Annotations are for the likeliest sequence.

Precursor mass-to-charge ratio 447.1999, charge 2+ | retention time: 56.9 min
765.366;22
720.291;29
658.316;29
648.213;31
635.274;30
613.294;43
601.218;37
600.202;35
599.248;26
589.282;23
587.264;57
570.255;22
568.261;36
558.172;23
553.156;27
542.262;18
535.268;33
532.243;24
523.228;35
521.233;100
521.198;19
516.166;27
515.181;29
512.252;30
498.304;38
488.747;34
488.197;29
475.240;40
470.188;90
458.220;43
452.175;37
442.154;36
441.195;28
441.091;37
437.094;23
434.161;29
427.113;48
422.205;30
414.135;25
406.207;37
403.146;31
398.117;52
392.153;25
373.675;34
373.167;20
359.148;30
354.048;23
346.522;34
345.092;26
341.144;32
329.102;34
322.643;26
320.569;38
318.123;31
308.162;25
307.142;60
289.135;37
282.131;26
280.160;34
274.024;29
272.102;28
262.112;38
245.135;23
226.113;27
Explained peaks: {"307.14": "y2", "373.17": "b3", "373.68": "y6-H2O++", "406.21": "y3", "470.19": "b4-H2O", "488.20": "b4", "521.23": "y4", "587.26": "b5"}
Proposed peptide: EDKDVC[+57.0215]K (70%)
Measured neutral mass: 892.385 Da

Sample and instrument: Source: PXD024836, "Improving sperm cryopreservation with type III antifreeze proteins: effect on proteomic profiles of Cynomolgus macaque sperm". The sample: organism: Macaca fascicularis; material: sperm. The digesting enzyme was trypsin. Which instrument? timsTOF Pro.